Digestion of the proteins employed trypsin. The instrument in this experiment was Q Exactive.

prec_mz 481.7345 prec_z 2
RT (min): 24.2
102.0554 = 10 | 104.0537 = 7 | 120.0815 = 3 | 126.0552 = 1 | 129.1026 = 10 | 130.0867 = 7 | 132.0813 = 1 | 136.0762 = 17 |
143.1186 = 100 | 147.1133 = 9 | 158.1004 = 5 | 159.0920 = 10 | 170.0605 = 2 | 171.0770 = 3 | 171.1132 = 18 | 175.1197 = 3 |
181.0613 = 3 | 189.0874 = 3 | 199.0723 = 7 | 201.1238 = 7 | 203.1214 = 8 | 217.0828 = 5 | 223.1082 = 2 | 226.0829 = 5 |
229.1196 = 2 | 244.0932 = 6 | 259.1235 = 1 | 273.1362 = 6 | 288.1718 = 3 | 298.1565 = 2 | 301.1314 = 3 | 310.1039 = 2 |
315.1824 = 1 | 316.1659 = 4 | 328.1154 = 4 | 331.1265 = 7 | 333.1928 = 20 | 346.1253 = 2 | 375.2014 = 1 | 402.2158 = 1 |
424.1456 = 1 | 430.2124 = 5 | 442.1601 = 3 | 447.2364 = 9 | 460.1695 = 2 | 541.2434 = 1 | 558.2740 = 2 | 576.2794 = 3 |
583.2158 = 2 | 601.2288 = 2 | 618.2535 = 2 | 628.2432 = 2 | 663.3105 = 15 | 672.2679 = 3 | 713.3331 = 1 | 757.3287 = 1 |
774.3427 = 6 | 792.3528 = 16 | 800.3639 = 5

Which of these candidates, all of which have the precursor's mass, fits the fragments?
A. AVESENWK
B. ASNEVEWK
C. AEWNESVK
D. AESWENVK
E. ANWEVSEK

A; AVESENWK.

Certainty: 99%
Peak assignments: 147.1133 y(1), 333.1928 y(2), 447.2364 y(3), 576.2794 y(4), 663.3105 y(5), 792.3528 y(6), 171.1132 b(2), 129.1026 y(1)-18, 130.0867 y(1)-17, 315.1824 y(2)-18, 316.1659 y(2)-17, 430.2124 y(3)-17, 558.2740 y(4)-18, 774.3427 y(6)-18, 143.1186 a(2), 189.0874 internal ES-28, 199.0723 internal ES-18, 201.1238 internal VE-28, 217.0828 internal ES, 226.0829 internal EN-18, 229.1196 internal VE, 244.0932 internal EN, 273.1362 internal NW-28, 301.1314 internal NW, 328.1154 internal ESE-18, 331.1265 internal SEN, 346.1253 internal ESE, 460.1695 internal ESEN, 102.0554 imm(E), 159.0920 imm(W)